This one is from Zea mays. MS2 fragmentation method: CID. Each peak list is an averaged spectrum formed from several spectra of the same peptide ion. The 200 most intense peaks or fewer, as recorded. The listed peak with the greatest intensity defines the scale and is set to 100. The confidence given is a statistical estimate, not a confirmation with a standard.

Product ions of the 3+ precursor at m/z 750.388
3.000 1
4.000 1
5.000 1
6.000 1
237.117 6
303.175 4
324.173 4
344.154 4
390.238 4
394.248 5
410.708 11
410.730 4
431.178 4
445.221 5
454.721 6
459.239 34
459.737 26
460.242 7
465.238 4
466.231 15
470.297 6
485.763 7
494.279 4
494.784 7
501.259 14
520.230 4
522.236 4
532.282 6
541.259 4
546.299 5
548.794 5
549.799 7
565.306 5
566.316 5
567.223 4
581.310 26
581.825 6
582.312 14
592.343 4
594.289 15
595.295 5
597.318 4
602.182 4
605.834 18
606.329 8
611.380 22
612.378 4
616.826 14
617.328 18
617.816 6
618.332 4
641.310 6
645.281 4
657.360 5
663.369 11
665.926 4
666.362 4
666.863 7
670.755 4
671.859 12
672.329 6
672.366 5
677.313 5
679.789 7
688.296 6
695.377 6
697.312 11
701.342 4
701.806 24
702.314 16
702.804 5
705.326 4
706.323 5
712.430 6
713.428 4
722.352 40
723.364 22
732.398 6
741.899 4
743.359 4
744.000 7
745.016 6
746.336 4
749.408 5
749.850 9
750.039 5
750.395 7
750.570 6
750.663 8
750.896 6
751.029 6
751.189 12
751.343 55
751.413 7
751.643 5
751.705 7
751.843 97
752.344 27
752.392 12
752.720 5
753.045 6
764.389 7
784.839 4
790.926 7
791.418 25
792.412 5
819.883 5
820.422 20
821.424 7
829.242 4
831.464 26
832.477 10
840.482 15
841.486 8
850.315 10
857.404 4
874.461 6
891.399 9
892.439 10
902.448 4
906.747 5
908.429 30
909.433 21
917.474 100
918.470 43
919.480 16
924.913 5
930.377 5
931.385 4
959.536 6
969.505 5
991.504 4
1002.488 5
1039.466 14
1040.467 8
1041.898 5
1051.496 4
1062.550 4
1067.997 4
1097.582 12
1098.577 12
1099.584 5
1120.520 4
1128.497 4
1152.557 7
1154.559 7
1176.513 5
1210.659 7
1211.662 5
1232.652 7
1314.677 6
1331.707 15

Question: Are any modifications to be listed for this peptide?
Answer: None to report.

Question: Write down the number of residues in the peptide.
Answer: It has 17 residues.

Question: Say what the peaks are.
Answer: y(2) +QR = 303.175, y(3) +Y = 466.231, y(4) +Q = 594.289, y(5) +Q = 722.352, y(6) +W = 908.429, y(6) 2+ = 454.721, y(7) +M = 1039.466, y(7) 2+ = 520.230, y(8) +I = 1152.557, y(10) 2+ +EQ = 705.326, y(12) 2+ +TQ = 819.883, b(5) = 611.380, b(6) +T = 712.430, b(7) +Q = 840.482, b(8) +E = 969.505, b(9) +Q = 1097.582, b(10) +I = 1210.659, b(10) 2+ = 605.834, b(12) 2+ +MW = 764.389, b(14) 2+ +QQ = 892.439, y(6)-NH3 = 891.399, b(6)-NH3 = 695.377, b(10)-NH3 2+ = 597.318, y(4) isotope = 595.295, b(10) 2+ isotope = 606.329, b(5) isotope = 612.378, b(6) isotope = 713.428, y(5) isotope = 723.364, b(7) isotope = 841.486, y(6) isotope = 909.433, y(7) isotope = 1040.467, b(9) isotope = 1098.577, b(9) 2nd isotope = 1099.584, b(10) isotope = 1211.662

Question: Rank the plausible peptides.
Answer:
1) KQQLLTQEQIMWQQYQR: confident, 99%

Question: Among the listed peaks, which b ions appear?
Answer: b5, b6, b7, b8, b9, b10, b12 and b14.